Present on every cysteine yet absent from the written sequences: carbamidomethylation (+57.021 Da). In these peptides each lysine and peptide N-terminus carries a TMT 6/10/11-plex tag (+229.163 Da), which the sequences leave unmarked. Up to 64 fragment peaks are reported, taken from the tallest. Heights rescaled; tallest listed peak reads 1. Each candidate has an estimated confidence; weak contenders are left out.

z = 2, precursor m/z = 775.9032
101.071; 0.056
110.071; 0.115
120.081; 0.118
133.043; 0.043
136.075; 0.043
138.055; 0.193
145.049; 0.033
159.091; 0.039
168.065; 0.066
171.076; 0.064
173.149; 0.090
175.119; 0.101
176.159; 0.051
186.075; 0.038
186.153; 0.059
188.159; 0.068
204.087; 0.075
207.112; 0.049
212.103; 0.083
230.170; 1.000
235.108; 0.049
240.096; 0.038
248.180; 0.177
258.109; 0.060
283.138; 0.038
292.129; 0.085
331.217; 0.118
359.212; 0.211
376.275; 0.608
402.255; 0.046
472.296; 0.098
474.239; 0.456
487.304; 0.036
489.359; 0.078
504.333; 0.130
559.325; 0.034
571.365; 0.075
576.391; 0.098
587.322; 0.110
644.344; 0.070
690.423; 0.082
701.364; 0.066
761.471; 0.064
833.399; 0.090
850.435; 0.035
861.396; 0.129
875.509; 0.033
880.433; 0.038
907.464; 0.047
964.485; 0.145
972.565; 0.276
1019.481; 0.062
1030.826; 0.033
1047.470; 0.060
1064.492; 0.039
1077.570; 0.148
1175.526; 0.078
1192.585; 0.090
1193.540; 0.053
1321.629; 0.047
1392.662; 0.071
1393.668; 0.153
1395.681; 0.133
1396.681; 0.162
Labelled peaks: 101.071 imm. Q; 133.043 imm. C(cam); 159.091 imm. W; 230.170 whole tag; 331.217 a1; 359.212 b1; 376.275 y1; 474.239 b2; 487.304 y2-NH3; 504.333 y2; 559.325 a3; 587.322 b3; 644.344 b4; 701.364 b5; 833.399 a6; 850.435 y4; 861.396 b6; 907.464 y5; 964.485 y6; 1019.481 a7; 1047.470 b7; 1077.570 y7; 1175.526 b8; 1192.585 y8
Proposed sequence: EDLGGCWQK
Probability correct: 99%
Other possibilities: n/a
PTMs: only the fixed ones
Elemental formula: C62[13C]8H109N15[15N]2O20S
Matched intensity: 54%
Bond coverage: 8 of 8
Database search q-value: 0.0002
Order not shown by the fragments: none

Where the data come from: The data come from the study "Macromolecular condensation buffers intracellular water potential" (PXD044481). The analysed material came from Mus musculus. Sample conditions: material: primary lung fibroblasts; tmt channels: control, hypoosmotic, hyperosmotic, low temperature, high temperature (duplicates) mixed in one run. The digestion used trypsin. Note that the data were acquired on Q Exactive with HCD fragmentation.